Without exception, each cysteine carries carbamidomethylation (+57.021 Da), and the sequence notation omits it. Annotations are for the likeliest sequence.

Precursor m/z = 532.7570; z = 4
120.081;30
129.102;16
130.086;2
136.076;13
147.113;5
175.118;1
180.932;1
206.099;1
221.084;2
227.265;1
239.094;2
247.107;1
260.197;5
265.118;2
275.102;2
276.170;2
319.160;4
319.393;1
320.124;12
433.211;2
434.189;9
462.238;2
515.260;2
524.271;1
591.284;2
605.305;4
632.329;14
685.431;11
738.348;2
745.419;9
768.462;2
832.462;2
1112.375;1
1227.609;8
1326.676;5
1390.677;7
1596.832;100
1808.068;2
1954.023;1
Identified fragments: 147.11: y1 +K | 260.20: y2 +L | 685.43: y6 | 832.46: y7 +M[Oxidation] | 1227.61: y10 +EEH | 1390.68: y11 +Y | 276.17: b2 +FK | 738.35: b6 | 129.10: y1-H2O | 130.09: y1-NH3 | 768.46: y7-CH4SO | 605.31: y10-H2O 2+ | 1326.68: y11-CH4SO | 591.28: b5-H2O | 462.24: int(KFGE) | 120.08: Imm-F | 136.08: Imm-Y
Putative IDs:
#1 FKFGEEYEEHM[Oxidation]PNTILK: 90%
Modified residues: oxidation on M11
Molecular formula: C97H142N22O30S
Calculated monoisotopic mass: 2126.9983 Da
Precursor error: +0.3 ppm
Matched intensity: 41%
Bonds covered: 7 of 16
Source protein: Fatty acid-binding protein-like (LOC113491740, A0A7E5V8S4)
Protein positions: 64-80
Measured neutral mass: 2126.999 Da

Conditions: Species in the dataset: Spodoptera frugiperda and Trichoplusia ni. The enzyme used for digestion was trypsin. Charge deconvolution was applied to those fragments whose charge was readable.